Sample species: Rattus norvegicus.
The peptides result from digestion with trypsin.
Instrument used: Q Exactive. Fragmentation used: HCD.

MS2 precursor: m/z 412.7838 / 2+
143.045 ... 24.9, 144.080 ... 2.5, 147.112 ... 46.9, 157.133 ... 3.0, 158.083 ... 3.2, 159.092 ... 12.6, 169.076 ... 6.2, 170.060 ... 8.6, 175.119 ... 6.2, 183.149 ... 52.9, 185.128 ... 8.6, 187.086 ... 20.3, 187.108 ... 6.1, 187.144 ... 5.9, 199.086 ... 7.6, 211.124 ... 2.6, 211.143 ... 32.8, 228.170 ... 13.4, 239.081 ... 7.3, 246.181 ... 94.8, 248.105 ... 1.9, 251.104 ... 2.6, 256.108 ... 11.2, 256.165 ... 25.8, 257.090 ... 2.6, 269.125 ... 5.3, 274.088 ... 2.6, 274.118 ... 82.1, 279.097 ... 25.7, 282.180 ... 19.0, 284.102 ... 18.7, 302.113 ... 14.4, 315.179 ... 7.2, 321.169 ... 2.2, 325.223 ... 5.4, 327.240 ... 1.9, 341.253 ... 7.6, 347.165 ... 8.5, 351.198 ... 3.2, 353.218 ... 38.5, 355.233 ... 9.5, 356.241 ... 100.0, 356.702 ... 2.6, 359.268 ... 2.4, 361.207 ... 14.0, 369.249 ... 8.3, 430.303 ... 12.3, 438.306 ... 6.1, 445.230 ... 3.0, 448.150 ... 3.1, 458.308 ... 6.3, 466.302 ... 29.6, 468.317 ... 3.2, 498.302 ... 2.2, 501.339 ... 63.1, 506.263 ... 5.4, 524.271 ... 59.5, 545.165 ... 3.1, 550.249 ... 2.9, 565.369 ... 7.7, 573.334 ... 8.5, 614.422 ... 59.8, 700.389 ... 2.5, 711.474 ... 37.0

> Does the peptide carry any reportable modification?
No modification to report.

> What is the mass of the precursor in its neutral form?
Evaluating 2 × (m/z − 1.00728) gives 823.553 Da.

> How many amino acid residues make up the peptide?
Length: 8 residues.

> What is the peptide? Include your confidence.
LPLAAIVK (very high, 99%)

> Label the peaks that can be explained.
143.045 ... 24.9 [none], 144.080 ... 2.5 [none], 147.112 ... 46.9 [y1], 157.133 ... 3.0 [int LA-28], 158.083 ... 3.2 [none], 159.092 ... 12.6 [none], 169.076 ... 6.2 [none], 170.060 ... 8.6 [none], 175.119 ... 6.2 [none], 183.149 ... 52.9 [a2], 185.128 ... 8.6 [int LA], 187.086 ... 20.3 [none], 187.108 ... 6.1 [none], 187.144 ... 5.9 [none], 199.086 ... 7.6 [none], 211.124 ... 2.6 [none], 211.143 ... 32.8 [b2], 228.170 ... 13.4 [y2-18], 239.081 ... 7.3 [none], 246.181 ... 94.8 [y2], 248.105 ... 1.9 [none], 251.104 ... 2.6 [none], 256.108 ... 11.2 [none], 256.165 ... 25.8 [int LAA], 257.090 ... 2.6 [none], 269.125 ... 5.3 [none], 274.088 ... 2.6 [none], 274.118 ... 82.1 [none], 279.097 ... 25.7 [none], 282.180 ... 19.0 [int PLA], 284.102 ... 18.7 [none], 302.113 ... 14.4 [none], 315.179 ... 7.2 [none], 321.169 ... 2.2 [none], 325.223 ... 5.4 [none], 327.240 ... 1.9 [none], 341.253 ... 7.6 [y3-18], 347.165 ... 8.5 [none], 351.198 ... 3.2 [none], 353.218 ... 38.5 [int PLAA], 355.233 ... 9.5 [int AAIV], 356.241 ... 100.0 [y7^2+], 356.702 ... 2.6 [none], 359.268 ... 2.4 [y3], 361.207 ... 14.0 [none], 369.249 ... 8.3 [int LAAI], 430.303 ... 12.3 [y4], 438.306 ... 6.1 [a5], 445.230 ... 3.0 [none], 448.150 ... 3.1 [none], 458.308 ... 6.3 [none], 466.302 ... 29.6 [b5], 468.317 ... 3.2 [none], 498.302 ... 2.2 [none], 501.339 ... 63.1 [y5], 506.263 ... 5.4 [none], 524.271 ... 59.5 [none], 545.165 ... 3.1 [none], 550.249 ... 2.9 [none], 565.369 ... 7.7 [int PLAAIV], 573.334 ... 8.5 [none], 614.422 ... 59.8 [y6], 700.389 ... 2.5 [none], 711.474 ... 37.0 [y7]

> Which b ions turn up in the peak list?
b2 and b5.